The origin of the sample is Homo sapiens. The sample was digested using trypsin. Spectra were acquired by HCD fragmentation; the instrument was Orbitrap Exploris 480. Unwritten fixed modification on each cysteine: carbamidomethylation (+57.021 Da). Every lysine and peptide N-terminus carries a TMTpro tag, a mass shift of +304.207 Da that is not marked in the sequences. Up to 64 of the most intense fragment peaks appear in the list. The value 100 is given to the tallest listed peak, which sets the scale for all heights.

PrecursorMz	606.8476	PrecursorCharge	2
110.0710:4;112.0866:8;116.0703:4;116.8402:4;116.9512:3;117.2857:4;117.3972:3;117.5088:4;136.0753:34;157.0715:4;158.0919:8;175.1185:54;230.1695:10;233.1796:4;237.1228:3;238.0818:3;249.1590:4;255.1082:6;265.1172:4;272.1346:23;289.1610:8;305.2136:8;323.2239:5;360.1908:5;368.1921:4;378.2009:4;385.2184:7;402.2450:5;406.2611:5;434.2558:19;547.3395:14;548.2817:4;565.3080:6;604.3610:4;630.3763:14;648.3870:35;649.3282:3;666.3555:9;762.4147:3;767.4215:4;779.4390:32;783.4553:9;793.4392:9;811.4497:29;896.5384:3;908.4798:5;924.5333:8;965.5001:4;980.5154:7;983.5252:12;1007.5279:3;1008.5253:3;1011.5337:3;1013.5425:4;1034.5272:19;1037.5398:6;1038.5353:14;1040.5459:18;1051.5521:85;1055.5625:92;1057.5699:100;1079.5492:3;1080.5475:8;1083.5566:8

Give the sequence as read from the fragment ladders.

The precursor at m/z 606.8476 with charge 2+ has a neutral mass of 1211.681 Da.

In the y series, reading runs from the C-terminus and begins at water plus a proton (19.018):
y1 175.1185: +156.1007 = R
y2 289.1610: +114.0425 = N
y3 402.2450: +113.0840 = L/I
y4 565.3080: +163.0630 = Y
y5 666.3555: +101.0475 = T
y6 779.4390: +113.0835 = L/I
Step from the final y ion to the whole peptide (MH+): 433.25 = E with the terminal +304.21

b ions in order from the N-terminus, measured from a proton (1.007):
b1 434.2558: +433.2485 = E with the terminal +304.21
b2 547.3395: +113.0837 = L/I
b3 648.3870: +101.0475 = T
b4 811.4497: +163.0627 = Y
b5 924.5333: +113.0836 = L/I
Going from the last b ion to the whole peptide (MH+ minus water): 270.14 = a mass that would fit N + R

Record: peptide EITYINR, matched; mass 1211.683 Da, calculated. These steps cannot tell L from I.

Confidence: secure
What each peak is:
175.1185 → y1 +R
289.1610 → y2 +N
402.2450 → y3 +I
565.3080 → y4 +Y
666.3555 → y5 +T
779.4390 → y6 +I
434.2558 → b1 +E
547.3395 → b2 +I
648.3870 → b3 +T
811.4497 → b4 +Y
924.5333 → b5 +I
158.0919 → y1-NH3
272.1346 → y2-NH3
385.2184 → y3-NH3
548.2817 → y4-NH3
649.3282 → y5-NH3
762.4147 → y6-NH3
630.3763 → b3-H2O
793.4392 → b4-H2O
406.2611 → a1
783.4553 → a4
896.5384 → a5
360.1908 → internal ITY-H2O
378.2009 → internal ITY
112.0866 → Imm-R-NH3
136.0753 → Imm-Y
305.2136 → whole tag